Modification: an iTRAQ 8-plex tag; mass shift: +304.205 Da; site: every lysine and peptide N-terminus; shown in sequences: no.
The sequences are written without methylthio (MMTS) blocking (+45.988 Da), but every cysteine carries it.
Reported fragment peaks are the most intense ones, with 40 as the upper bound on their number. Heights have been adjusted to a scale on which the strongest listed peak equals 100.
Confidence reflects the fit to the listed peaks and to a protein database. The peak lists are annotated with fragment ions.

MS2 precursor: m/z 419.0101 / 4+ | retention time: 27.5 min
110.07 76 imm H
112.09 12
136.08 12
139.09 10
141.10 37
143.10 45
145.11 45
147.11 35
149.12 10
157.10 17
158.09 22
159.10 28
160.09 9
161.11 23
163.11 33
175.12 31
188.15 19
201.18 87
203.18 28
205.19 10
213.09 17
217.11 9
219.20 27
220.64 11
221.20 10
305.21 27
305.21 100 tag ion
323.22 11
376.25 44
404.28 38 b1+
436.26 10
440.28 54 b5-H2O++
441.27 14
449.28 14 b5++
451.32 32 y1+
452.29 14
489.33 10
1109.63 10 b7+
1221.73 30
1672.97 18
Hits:
1. VVTRHPDLK	0.90
Modified residues: only the fixed ones | Molecular formula: C61[13C]14H129N21[15N]2O19 | Precursor mass error: -7.9 ppm | Bonds covered: 4 of 8 | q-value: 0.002 | Source protein: Calpain small subunit 1 (CAPNS1, P04632) | Protein positions: 127-135 | Measured neutral mass: 1672.011 Da | Residues whose order the peaks leave open: V2-H5, P6-D7

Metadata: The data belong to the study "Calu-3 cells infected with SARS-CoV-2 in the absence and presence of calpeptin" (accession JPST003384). The sample was obtained from Homo sapiens. Sample conditions: strain: Calu-3; material: cells. Proteins were subjected to digestion with trypsin. The instrument used was TripleTOF 5600.